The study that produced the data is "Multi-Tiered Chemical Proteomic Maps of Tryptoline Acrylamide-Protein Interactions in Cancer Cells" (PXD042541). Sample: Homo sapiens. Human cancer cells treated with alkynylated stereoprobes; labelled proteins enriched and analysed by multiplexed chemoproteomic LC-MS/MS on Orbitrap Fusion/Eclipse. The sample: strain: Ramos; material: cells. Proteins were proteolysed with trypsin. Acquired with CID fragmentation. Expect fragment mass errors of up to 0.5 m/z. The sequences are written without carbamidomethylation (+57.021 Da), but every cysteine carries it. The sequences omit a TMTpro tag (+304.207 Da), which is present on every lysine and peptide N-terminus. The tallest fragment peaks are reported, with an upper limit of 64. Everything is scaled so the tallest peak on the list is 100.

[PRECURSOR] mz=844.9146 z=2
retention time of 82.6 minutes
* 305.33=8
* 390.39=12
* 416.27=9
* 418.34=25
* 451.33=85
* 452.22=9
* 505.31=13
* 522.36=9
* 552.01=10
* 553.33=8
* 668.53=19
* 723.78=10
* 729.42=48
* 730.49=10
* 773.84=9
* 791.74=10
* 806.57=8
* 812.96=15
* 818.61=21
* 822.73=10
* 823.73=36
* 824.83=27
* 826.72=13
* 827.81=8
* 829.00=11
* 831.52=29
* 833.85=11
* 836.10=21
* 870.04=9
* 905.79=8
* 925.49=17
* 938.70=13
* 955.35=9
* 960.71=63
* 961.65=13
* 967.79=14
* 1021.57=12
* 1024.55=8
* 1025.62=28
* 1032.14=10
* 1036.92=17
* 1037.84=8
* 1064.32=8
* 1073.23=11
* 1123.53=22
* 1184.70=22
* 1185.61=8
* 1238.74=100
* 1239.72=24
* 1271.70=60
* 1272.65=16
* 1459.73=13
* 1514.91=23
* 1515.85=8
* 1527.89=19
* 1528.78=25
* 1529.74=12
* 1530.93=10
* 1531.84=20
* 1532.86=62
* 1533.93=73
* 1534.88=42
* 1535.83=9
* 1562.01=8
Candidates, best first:
1) LSYYEYDFER	very strong, 99%
Modifications: only the fixed ones
Formula: C73[13C]7H110N14[15N]2O24
Intensity explained: 48%
Protein: Tyrosine-protein kinase BTK (BTK, Q06187)
Residues: 37-46
Order not shown by the fragments: F8-E9
Identified fragments: y3 451.33, y5 729.42, y7 1021.57, y8 1184.70, y9 1271.70, b1 418.34, b2 505.31, b3 668.53, b4 831.52, b5 960.71, b6 1123.53, b7 1238.74, b9 1514.91, a1 390.39, prec-H2O++ 836.10, y3 iso1 452.22, y5 iso1 730.49, b5 iso1 961.65, y8 iso1 1185.61, b7 iso1 1239.72, y9 iso1 1272.65, b9 iso1 1515.85